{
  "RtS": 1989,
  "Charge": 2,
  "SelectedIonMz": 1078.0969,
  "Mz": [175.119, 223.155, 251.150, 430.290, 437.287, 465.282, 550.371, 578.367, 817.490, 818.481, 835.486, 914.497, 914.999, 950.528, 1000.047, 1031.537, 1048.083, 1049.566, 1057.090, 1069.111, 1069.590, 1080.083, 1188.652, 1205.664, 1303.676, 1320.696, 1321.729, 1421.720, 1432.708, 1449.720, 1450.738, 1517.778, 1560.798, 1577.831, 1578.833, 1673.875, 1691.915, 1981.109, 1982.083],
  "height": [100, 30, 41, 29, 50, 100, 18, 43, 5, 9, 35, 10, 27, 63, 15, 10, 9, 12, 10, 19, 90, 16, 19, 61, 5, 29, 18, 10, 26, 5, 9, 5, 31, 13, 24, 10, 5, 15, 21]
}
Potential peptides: {"ITLHLKEDQLEYLEVRR": 0.99}
Modified residues: none
Monoisotopic mass: 2154.1797 Da
Precursor mass error: -0.2 ppm
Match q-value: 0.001
From protein: Heat shock protein 83-1 (LMXM_32_0312, E9B3L2)
Position in protein: 171-187
Taxon: Leishmania mexicana
Annotated peaks: y1 +R (175.119), y3 +VR (430.290), y6 +YLE (835.486), y9 +QLE (1205.664), y11 +ED (1449.720), y12 +K (1577.831), y14 2+ +HL (914.497), b4 (465.282), b5 +L (578.367), b8 +KED (950.528), b11 +QLE (1320.696), b16 (1981.109), y9-NH3 (1188.652), y11-NH3 (1432.708), y12-NH3 (1560.798), y13-NH3 (1673.875), b7-H2O (817.490), b7-NH3 (818.481), b11-NH3 (1303.676), b13-H2O (1578.833), a4 (437.287), a5 (550.371), precursor-H2O 2+ (1069.111), precursor-NH3 2+ (1069.590), int(LH-CO) (223.155), int(LH) (251.150)

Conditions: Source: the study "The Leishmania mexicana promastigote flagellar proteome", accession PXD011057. The sample is from Leishmania mexicana MHOM/GT/2001/U1103. The study defines the protein composition of the Leishmania mexicana promastigote flagellum. Promastigotes were deflagellated by calcium shock and mechanical shearing; isolated flagella and deflagellated cell bodies were each split into detergent-soluble and detergent-insoluble fractions, and the four fractions were compared by label-free spectral index quantitation (SINQ) to find proteins enriched in each. Calcium shock and shearing, sucrose gradient centrifugation, 1% octylglucoside soluble/insoluble split; SDS-PAGE lanes cut into eight gel slices, TCEP/iodoacetamide, PNGase F deglycosylation, trypsin digestion, C18 desalting; Ultimate 3000 RSLCnano coupled to Q Exactive Orbitrap. Sample conditions: run type: fraction series; time: promastigote stage; material: deflagellated cell bodies; extract: detergent-soluble (1% octylglucoside supernatant); fraction: gel slice 3. The protein sample was treated with trypsin for digestion. Instrument | Q Exactive.